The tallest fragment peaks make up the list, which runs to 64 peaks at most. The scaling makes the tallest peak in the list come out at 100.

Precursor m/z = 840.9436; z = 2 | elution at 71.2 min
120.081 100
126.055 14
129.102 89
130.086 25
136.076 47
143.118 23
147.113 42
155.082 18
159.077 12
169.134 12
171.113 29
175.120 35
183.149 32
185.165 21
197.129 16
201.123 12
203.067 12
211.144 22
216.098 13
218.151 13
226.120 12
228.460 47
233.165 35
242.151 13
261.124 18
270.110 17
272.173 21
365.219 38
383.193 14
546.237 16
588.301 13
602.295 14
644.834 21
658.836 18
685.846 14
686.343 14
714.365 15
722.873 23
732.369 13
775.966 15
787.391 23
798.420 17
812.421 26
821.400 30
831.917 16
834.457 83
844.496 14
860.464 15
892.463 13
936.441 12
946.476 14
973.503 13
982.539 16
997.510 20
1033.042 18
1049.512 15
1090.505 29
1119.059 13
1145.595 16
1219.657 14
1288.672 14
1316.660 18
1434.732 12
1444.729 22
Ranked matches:
#1 [+42.0106]-MTRDFKPGDLIFAK - 99%
Chemical formula: C77H121N19O21S
Calculated mass: 1679.8705 Da
Precursor error: +1.3 ppm
Cleavages seen: 7 of 13
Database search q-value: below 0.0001
Protein match: PC4 and SFRS1-interacting protein (PSIP1, O75475)
Residues: 1-14
Order not fixed by the main ion series: M1-D4, F5-K6, P7-D9
Peak labels:
mz,ion
147.113,y1
218.151,y2
365.219,y3
546.237,b4
821.400,b6
1090.505,b9
602.295,b10^2+
1316.660,b11
658.836,b11^2+
732.369,b12^2+
129.102,y1-18
130.086,y1-17
201.123,y2-17
1288.672,a11
270.110,int. PGD
383.193,int. PGDL
120.081,Imm-F
Looks chimeric with: GLLGDAPNDPRGGTLLSVTGEVEPR (3+, m/z 840.77): b2 171.113, y1 175.120, y2 272.173, y6 686.343, y7 787.391, y9 973.503, b15 1434.732

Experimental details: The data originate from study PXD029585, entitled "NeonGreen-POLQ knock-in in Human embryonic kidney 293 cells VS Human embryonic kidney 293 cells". Sample source (organism): Homo sapiens. Protease: trypsin. The spectra come from Orbitrap Exploris 480, and fragmentation was by HCD.